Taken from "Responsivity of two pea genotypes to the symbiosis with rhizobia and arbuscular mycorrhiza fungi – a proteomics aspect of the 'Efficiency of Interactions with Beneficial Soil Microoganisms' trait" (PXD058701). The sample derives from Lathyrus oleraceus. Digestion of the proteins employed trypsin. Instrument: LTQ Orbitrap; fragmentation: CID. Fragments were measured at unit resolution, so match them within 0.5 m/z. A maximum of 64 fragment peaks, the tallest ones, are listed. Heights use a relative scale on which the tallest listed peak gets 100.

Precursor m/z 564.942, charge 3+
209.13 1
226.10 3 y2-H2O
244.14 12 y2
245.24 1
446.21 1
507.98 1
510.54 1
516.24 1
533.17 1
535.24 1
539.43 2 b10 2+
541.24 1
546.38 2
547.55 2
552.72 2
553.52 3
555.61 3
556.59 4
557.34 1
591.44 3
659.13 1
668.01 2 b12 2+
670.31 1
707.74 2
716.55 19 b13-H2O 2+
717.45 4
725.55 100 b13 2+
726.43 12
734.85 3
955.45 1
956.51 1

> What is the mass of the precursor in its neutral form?
From (m/z − 1.00728) × 3 we get 1691.804 Da.

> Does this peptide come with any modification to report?
No.

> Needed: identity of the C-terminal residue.
K (lysine).

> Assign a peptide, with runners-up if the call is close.
1. HAQGFHNVEGEKDPK: 99%

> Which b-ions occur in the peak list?
b10, b12 and b13.